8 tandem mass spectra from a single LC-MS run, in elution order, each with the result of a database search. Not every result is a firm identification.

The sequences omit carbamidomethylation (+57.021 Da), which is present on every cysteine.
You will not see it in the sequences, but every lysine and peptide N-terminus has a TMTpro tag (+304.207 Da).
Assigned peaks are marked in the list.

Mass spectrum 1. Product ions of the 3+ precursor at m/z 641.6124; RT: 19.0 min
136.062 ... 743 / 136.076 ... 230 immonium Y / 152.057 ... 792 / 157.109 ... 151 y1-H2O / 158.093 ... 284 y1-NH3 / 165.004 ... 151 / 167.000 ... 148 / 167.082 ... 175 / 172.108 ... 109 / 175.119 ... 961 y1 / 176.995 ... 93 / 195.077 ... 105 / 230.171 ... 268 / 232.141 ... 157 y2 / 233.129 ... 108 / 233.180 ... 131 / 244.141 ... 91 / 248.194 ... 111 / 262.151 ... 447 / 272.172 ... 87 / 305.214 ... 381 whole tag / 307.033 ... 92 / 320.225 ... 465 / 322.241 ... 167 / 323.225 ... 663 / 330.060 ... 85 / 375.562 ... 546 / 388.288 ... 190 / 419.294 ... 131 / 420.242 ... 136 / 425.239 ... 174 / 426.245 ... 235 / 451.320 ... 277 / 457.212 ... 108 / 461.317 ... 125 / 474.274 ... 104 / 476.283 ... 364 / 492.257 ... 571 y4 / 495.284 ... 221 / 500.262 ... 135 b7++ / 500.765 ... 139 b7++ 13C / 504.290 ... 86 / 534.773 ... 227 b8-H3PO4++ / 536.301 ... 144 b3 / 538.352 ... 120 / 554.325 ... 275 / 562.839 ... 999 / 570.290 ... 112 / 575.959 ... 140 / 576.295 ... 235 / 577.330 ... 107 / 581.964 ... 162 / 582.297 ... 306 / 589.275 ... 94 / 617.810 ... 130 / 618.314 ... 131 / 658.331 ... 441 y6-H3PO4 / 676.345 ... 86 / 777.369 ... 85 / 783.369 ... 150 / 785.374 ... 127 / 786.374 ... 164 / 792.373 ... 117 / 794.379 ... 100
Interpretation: SGSYSGRS[Phospho]PS[Phospho]PYGR isolated at M+1
Reliability: about even, 60%
Runners-up: none close
Precursor neutral mass: 1921.815 Da (M+1 peak)

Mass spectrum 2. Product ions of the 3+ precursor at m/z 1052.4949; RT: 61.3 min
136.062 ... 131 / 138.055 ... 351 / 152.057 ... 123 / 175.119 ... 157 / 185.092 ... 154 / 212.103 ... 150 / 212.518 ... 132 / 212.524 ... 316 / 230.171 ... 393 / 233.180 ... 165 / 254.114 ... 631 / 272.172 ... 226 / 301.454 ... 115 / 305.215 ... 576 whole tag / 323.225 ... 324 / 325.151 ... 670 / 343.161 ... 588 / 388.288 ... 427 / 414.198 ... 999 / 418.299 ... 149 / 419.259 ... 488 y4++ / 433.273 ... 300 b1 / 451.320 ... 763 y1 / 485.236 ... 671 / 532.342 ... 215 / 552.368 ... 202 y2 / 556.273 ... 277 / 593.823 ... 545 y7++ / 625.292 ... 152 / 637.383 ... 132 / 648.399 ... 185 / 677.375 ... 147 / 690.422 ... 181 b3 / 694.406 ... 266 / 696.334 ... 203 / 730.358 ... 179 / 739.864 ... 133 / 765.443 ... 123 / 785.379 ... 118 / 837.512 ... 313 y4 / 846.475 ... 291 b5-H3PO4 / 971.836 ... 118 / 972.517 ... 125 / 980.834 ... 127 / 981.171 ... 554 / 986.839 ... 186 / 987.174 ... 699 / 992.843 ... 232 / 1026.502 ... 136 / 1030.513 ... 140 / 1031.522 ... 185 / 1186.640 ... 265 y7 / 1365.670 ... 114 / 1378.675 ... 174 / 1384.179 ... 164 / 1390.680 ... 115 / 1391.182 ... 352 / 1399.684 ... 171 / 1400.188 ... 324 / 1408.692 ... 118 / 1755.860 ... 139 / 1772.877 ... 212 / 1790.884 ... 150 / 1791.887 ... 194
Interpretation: QTRSS[Phospho]GS[Phospho]ETEQVVDFSDRETK isolated at M+1
Reliability: less likely, 25%
Runners-up: QTRS[Phospho]SGS[Phospho]ETEQVVDFSDRETK isolated at M+1, less likely, 20%; QTRSS[Phospho]GSET[Phospho]EQVVDFSDRETK isolated at M+1, less likely, 15%; QTRS[Phospho]SGSET[Phospho]EQVVDFSDRETK isolated at M+1, less likely, 10%
The peaks do not settle the modification site.
Precursor neutral mass: 3154.463 Da (M+1 peak)

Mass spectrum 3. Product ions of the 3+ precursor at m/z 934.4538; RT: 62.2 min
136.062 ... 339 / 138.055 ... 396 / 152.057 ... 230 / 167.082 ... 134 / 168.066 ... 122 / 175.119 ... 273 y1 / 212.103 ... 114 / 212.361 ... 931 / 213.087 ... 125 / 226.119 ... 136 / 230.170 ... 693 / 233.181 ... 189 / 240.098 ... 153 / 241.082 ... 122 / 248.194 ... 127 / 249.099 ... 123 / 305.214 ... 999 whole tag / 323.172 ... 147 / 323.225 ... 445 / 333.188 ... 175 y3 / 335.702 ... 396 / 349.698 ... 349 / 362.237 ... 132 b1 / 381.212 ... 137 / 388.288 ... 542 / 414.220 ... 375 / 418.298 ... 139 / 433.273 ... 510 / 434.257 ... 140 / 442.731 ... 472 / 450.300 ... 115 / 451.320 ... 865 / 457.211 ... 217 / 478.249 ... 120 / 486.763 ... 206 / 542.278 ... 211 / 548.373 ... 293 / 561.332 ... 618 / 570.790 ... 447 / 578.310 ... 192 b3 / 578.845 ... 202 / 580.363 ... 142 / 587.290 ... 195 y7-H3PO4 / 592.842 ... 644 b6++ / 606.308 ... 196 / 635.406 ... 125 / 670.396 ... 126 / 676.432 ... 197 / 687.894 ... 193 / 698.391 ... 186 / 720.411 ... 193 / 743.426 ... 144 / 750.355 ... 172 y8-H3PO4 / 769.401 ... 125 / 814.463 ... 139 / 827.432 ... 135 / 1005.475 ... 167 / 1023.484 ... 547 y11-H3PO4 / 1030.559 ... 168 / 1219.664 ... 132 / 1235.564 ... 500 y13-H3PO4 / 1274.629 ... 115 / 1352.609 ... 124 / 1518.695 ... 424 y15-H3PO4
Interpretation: GSESSKPWPDATTYGAGS[Phospho]ASR isolated at M+1
Reliability: highly likely, 85%
Runners-up: GSESSKPWPDATTYGAGSAS[Phospho]R isolated at M+1, less likely, 5%
The peaks do not settle the modification site.
Monoisotopic mass: 2799.3362 Da; Bonds covered: 5 of 20; From protein: Thyroid hormone receptor-associated protein 3 (Thrap3, Q569Z6); Precursor neutral mass: 2800.340 Da (M+1 peak)

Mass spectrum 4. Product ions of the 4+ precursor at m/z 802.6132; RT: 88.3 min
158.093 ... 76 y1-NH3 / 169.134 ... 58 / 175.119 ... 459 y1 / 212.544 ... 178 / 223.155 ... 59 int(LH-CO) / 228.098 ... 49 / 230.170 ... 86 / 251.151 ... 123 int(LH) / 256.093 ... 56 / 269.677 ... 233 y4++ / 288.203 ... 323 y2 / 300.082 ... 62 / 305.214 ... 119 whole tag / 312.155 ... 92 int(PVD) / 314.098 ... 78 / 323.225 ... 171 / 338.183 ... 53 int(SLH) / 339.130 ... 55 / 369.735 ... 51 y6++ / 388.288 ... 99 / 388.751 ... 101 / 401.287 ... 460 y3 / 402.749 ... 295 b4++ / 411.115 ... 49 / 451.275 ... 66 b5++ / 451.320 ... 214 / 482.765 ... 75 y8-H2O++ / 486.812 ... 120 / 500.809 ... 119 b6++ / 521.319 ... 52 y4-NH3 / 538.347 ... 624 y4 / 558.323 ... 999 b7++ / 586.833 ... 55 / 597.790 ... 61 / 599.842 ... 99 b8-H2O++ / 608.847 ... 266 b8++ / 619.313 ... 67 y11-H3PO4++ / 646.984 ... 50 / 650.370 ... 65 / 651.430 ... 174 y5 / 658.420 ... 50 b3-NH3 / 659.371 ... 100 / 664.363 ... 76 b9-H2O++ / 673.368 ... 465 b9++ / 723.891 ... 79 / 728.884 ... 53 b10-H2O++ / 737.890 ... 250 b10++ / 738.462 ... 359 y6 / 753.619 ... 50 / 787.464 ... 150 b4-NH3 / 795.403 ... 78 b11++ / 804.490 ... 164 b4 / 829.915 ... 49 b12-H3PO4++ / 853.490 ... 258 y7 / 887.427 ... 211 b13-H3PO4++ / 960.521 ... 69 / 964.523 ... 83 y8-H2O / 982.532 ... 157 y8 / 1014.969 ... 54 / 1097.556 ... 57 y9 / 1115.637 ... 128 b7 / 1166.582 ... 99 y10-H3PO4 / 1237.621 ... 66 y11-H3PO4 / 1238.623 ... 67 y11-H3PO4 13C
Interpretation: RTLEPVDTEEDS[Phospho]DAS[Phospho]DEDSLHLLR isolated at M+1
Reliability: highly likely, 95%
Runners-up: none close
Monoisotopic mass: 3205.4026 Da; Bonds covered: 17 of 23; From protein: Periodic tryptophan protein 2 homolog (Pwp2, Q8BU03); Precursor neutral mass: 3206.424 Da (M+1 peak)

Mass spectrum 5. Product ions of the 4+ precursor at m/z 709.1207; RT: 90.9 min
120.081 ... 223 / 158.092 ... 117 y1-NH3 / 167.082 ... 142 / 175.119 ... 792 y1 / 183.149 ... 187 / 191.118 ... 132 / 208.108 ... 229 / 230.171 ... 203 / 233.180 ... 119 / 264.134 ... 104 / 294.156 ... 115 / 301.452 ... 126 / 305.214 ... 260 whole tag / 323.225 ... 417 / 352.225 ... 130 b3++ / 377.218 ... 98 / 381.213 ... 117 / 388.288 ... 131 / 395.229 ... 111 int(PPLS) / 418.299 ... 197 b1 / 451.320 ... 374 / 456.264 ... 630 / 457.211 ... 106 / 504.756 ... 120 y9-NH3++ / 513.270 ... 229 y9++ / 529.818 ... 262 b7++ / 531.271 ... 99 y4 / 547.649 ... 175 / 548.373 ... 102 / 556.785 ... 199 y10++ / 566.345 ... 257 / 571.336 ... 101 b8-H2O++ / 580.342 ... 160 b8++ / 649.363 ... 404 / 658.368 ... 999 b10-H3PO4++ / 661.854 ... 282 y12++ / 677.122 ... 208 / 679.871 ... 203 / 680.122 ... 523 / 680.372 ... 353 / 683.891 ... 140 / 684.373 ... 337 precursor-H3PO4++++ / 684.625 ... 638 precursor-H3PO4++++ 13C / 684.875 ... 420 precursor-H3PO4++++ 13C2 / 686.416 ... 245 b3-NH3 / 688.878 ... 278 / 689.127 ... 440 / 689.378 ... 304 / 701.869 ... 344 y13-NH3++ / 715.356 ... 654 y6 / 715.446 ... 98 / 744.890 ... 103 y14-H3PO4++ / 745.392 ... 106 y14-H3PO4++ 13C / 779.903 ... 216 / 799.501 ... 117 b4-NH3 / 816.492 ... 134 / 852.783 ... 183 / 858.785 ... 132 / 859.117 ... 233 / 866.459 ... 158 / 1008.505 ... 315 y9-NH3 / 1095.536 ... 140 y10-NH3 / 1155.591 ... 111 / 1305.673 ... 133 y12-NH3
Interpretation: LRELAGNTSS[Phospho]PPLSPGRPSPMQR isolated at M+1
Reliability: highly likely, 90%
Runners-up: LRELAGNTS[Phospho]SPPLSPGRPSPMQR isolated at M+1, less likely, 5%
The peaks do not settle the modification site.
Monoisotopic mass: 2831.4438 Da; Bonds covered: 10 of 22; From protein: BCL11 transcription factor A (Bcl11a, Q9QYE3); Precursor neutral mass: 2832.454 Da (M+1 peak)

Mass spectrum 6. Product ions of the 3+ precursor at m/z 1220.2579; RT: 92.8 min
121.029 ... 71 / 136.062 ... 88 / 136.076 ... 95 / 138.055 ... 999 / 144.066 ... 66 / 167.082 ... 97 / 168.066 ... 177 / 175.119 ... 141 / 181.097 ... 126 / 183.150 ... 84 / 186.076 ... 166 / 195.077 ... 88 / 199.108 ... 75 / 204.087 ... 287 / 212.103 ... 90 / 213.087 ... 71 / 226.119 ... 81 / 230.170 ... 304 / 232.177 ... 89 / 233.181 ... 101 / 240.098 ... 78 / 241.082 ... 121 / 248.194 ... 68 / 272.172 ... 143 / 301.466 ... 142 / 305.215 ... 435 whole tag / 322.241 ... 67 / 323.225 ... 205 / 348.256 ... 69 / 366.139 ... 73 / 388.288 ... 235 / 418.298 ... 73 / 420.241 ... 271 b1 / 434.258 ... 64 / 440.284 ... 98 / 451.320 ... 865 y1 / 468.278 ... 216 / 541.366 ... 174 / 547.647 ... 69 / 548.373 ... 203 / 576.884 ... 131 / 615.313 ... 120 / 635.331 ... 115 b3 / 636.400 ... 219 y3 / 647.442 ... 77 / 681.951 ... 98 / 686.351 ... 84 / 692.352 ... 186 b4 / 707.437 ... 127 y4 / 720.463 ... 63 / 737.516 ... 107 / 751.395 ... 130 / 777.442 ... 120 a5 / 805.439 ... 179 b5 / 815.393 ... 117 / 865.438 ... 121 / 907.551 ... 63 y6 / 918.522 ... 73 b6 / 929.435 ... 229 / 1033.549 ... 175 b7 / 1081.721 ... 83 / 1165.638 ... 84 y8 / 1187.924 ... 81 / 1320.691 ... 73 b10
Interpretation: DSQGLLDSSLMAS[Phospho]GTASRSEDEESLAGQK isolated at M+1
Reliability: less likely, 20%
Runners-up: DSQGLLDSSLMASGTASRS[Phospho]EDEESLAGQK isolated at M+1, less likely, 20%; DSQGLLDSSLMASGTAS[Phospho]RSEDEESLAGQK isolated at M+1, less likely, 20%; DSQGLLDSSLMASGT[Phospho]ASRSEDEESLAGQK isolated at M+1, less likely, 10%
The peaks do not settle the modification site.
Precursor neutral mass: 3657.752 Da (M+1 peak)

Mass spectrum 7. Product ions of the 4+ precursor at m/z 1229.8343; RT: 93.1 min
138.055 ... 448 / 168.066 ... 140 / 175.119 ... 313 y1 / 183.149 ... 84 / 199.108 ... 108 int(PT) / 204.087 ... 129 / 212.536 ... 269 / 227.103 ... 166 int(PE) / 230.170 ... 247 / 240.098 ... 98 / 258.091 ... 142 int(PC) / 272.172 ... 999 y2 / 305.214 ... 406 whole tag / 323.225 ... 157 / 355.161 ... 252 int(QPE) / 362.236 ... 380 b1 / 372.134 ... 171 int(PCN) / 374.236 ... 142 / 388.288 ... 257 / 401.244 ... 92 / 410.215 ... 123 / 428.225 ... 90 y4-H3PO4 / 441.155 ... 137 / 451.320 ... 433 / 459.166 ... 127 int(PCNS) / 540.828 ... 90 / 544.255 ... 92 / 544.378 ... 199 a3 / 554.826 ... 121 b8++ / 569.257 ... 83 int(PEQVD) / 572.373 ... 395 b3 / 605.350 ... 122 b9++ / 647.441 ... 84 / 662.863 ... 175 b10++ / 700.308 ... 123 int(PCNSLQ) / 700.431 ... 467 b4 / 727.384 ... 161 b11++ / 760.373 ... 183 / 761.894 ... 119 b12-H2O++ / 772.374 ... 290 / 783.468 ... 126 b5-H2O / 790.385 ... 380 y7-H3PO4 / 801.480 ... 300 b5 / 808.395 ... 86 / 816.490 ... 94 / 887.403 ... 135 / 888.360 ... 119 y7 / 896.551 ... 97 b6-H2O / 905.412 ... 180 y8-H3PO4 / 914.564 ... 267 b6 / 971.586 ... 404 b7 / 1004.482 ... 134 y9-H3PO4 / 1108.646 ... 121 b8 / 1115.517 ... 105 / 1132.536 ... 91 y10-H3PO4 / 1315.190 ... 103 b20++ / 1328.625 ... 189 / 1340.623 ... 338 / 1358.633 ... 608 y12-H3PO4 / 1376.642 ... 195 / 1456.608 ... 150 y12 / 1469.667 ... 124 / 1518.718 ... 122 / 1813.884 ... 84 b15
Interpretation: GPIQTLGHTDESASDKGPTQMPCNSLQPEQVDSFQSS[Phospho]PR isolated at M+1
Reliability: highly likely, 85%
Runners-up: GPIQTLGHTDESASDKGPTQMPCNSLQPEQVDSFQS[Phospho]SPR isolated at M+1, less likely, 15%
The peaks do not settle the modification site.
Monoisotopic mass: 4914.3087 Da; Bonds covered: 16 of 38; From protein: Proliferation marker protein Ki-67 (Mki67, E9PVX6); Precursor neutral mass: 4915.308 Da (M+1 peak)

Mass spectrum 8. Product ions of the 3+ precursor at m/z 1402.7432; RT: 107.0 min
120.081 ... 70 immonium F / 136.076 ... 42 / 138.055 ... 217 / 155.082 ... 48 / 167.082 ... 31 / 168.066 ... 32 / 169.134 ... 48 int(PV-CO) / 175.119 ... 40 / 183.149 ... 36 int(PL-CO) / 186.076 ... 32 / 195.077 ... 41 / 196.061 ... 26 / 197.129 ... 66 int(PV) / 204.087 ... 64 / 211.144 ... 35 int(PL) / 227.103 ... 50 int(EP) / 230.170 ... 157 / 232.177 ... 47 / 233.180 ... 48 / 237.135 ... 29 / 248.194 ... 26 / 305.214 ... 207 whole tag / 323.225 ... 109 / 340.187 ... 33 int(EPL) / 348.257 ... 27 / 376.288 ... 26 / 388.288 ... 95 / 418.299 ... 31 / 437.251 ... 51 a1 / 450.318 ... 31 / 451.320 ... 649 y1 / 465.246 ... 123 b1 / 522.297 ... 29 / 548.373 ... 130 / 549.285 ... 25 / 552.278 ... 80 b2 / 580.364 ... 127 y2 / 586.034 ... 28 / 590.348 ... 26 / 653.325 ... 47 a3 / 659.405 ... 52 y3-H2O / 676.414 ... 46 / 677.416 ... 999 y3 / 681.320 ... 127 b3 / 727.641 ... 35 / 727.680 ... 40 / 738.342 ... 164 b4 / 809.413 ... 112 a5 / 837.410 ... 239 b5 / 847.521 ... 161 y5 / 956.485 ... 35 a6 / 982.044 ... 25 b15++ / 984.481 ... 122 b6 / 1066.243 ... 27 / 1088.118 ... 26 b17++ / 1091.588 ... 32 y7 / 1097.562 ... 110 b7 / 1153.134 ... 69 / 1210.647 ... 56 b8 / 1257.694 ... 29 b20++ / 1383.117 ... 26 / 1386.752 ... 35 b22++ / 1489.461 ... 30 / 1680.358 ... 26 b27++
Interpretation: CSEGVFLLTTTPRPVIVEPLEQ[Deamidated]LDDEDGLPEK
Reliability: more likely than not, 65%
Runners-up: CSEGVFLLTTTPRPVIVEPLEQLDDEDGLPEK isolated at M+1, less likely, 25%
A deamidated peptide is hard to tell from a heavier isotope of the unmodified one.
From protein: Splicing factor, proline- and glutamine-rich (Sfpq, Q8VIJ6); Precursor neutral mass: 4205.208 Da

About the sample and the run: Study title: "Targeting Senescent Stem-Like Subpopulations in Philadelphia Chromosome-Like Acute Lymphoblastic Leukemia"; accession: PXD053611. Sample from Mus musculus. Sample conditions: run type: fraction series; material: leukemia cells from xenograft; health: CRLF2-rearranged Ph-like B-cell acute lymphoblastic leukemia; treatment: ruxolitinib in vivo; extract: TiO2 phosphopeptide enrichment; mixed channels: ruxolitinib 0, 3, 7, 28, 56 days in two xenograft models; fraction: 20. Proteolysis: trypsin. Spectra were acquired by HCD fragmentation; the instrument was Q Exactive HF.